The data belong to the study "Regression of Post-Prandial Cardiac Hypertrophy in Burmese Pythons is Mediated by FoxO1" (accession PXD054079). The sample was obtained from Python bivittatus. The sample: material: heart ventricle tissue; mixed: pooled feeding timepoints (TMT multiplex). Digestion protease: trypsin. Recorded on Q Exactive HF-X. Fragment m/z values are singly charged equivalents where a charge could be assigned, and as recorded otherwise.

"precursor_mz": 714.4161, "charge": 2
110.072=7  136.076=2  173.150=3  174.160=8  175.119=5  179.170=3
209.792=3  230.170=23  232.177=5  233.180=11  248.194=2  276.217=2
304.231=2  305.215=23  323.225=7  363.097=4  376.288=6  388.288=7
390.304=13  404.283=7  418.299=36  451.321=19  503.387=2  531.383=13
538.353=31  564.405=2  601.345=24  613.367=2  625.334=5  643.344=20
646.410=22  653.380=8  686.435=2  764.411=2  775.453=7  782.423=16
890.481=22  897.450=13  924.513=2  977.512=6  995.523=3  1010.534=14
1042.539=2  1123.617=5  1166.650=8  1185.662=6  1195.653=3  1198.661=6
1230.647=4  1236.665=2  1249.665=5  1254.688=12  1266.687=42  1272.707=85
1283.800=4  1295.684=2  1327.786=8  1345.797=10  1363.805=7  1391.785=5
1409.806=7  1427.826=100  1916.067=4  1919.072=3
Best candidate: [TMTpro]-LIDEDSK[TMTpro]
Confidence in the match: very strong, 99%
Chemical formula: C50[13C]14H108N10[15N]4O21 | Theoretical neutral mass: 1426.8165 Da | Precursor error: +0.8 ppm | Matched intensity: 46% | Backbone bonds with an ion: 6 of 6 | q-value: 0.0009 | Protein match: E3 SUMO-protein ligase RanBP2 (LOC103050703, A0A9F2QBW1) | Position in protein: 1958-1964 | Taxon: Python bivittatus | Neutral mass: 1426.818 Da
Explained peaks:
110.072=7(?)  136.076=2(?)  173.150=3(?)  174.160=8(?)  175.119=5(?)  179.170=3(?)
209.792=3(?)  230.170=23(?)  232.177=5(?)  233.180=11(?)  248.194=2(?)  276.217=2(?)
304.231=2(?)  305.215=23(cleaved tag)  323.225=7(?)  363.097=4(?)  376.288=6(?)  388.288=7(?)
390.304=13(a(1))  404.283=7(?)  418.299=36(b(1))  451.321=19(y(1))  503.387=2(a(2))  531.383=13(b(2))
538.353=31(y(2))  564.405=2(?)  601.345=24(?)  613.367=2(?)  625.334=5(?)  643.344=20(?)
646.410=22(b(3))  653.380=8(y(3))  686.435=2(?)  764.411=2(y(4)-18)  775.453=7(b(4))  782.423=16(y(4))
890.481=22(b(5))  897.450=13(y(5))  924.513=2(?)  977.512=6(b(6))  995.523=3(?)  1010.534=14(y(6))
1042.539=2(?)  1123.617=5(?)  1166.650=8(?)  1185.662=6(?)  1195.653=3(?)  1198.661=6(?)
1230.647=4(?)  1236.665=2(?)  1249.665=5(?)  1254.688=12(?)  1266.687=42(?)  1272.707=85(?)
1283.800=4(?)  1295.684=2(?)  1327.786=8(?)  1345.797=10(?)  1363.805=7(?)  1391.785=5(?)
1409.806=7(?)  1427.826=100(precursor)  1916.067=4(?)  1919.072=3(?)